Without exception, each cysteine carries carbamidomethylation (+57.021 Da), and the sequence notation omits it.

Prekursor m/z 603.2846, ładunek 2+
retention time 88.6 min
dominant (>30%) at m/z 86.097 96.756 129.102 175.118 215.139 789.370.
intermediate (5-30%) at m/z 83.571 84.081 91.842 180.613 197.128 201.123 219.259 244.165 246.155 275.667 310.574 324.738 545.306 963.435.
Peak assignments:
175.118: y1
246.155: y2
545.306: y5
789.370: y7
963.435: y9
215.139: a2
201.123: LS internal
86.097: Imm-L/I
Peptide call: ELSSDEGELAR, very strong, 99%
Modifications: none | Chemical formula: C48H80N14O22 | Monoisotopic mass: 1204.5572 Da | Precursor error: -2.1 ppm | Intensity explained: 51% | Backbone bonds with an ion: 5 of 10 | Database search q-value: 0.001 | Source protein: AH domain-containing protein (TRIADDRAFT_2519, B3RR81) | Observed mass: 1204.555 Da

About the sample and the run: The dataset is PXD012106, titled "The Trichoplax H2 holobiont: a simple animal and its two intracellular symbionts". Origin (species): Trichoplax sp. H2. The sample: material: whole animals. Cleavage enzyme: trypsin. The instrument in this experiment was Q Exactive; ions were fragmented by HCD.